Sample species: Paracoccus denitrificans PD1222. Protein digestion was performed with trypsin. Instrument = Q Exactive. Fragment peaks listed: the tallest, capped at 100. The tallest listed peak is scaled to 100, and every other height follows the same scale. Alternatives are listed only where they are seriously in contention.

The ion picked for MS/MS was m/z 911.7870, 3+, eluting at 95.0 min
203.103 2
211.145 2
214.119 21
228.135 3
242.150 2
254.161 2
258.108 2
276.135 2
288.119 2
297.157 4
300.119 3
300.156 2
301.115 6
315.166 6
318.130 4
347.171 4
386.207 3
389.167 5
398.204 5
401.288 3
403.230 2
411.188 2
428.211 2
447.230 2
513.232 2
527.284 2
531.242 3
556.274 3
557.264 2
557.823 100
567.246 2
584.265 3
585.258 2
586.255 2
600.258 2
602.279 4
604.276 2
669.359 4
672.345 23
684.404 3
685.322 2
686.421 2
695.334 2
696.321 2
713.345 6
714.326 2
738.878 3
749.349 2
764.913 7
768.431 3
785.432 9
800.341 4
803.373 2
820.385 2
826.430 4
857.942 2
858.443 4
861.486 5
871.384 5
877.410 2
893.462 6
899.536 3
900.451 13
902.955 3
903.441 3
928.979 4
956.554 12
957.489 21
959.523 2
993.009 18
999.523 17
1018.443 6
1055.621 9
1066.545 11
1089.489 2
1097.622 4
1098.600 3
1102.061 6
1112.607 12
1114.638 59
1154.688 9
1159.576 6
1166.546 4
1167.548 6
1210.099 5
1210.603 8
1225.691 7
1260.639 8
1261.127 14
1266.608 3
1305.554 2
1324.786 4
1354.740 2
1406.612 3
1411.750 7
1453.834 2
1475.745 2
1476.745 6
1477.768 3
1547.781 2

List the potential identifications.
NVTTDAFAGAAADEVADPRPYAELLR (very high)

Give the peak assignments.
y9++ at 557.823; y9 at 1114.638; b2 at 214.119; y18++ at 957.489; y19++ at 993.009; y20++ at 1066.545; y23++ M+1 at 1210.603; y13++ at 764.913; b3 at 315.166; y16++ at 893.462; y21++ at 1102.061; y22++ at 1159.576; TTDA internal at 389.167; y23++ at 1210.099; y7 at 861.486; b4-H2O at 398.204; b6 at 602.279; y17++ at 928.979; y15++ M+1 at 858.443; TTD internal at 318.130; AFAG internal at 347.171; b3-H2O at 297.157; b5 at 531.242; b6-H2O at 584.265; y3 at 401.288; TTD-H2O internal at 300.119; FAG internal at 276.135; PR internal at 254.161; b7 at 749.349; b6-NH3 at 585.258; y15++ at 857.942; EVA internal at 300.156; b5-H2O at 513.232; b8 at 820.385; TDA internal at 288.119; AAD internal at 258.108; TT internal at 203.103; b9 at 877.410

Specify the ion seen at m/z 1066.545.
At m/z 1066.545: y20++, corresponding to the last 20 residues (FAGAAADEVADPRPYAELLR), charge 2+.

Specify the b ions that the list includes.
b2, b3, b5, b6, b7, b8 and b9.